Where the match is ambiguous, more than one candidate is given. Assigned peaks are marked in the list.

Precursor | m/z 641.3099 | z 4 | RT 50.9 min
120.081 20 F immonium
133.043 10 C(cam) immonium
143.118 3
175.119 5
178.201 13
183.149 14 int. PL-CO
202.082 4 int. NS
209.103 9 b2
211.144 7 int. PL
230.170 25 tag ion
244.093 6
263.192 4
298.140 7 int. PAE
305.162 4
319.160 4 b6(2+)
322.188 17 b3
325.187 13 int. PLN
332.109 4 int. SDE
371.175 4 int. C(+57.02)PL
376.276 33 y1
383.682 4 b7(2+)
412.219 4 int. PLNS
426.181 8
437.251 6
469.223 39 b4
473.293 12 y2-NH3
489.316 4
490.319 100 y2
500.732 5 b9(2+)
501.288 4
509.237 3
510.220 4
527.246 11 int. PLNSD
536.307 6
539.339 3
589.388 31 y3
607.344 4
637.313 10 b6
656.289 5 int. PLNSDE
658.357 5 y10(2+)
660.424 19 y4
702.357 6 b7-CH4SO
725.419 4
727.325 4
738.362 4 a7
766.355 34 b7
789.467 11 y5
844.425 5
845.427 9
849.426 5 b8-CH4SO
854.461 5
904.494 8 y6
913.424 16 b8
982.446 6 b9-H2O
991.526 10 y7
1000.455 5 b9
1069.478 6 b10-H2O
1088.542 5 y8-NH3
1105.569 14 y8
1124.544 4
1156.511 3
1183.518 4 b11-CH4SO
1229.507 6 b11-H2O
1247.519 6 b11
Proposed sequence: AHIM(+15.99)PAEFSSC(+57.02)PLNSDEAVNK(+229.16) (confidence 99%)
Precursor mass error: +0.5 ppm
Matched intensity: 84%
Bond coverage: 16 of 20
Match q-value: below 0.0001
Measured neutral mass: 2561.210 Da

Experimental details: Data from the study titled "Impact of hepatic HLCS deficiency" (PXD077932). The analysed material came from Mus musculus. Experimental condition: run type: fraction series; material: liver; genotype: Hlcs floxed; time: 24 h fasted; tmt mix: eGFP-injected control and iCre-injected Hlcs liver knockout; fraction: 23. The peptides result from digestion with trypsin. Fragmentation was carried out by HCD, with Orbitrap Fusion Lumos as the instrument.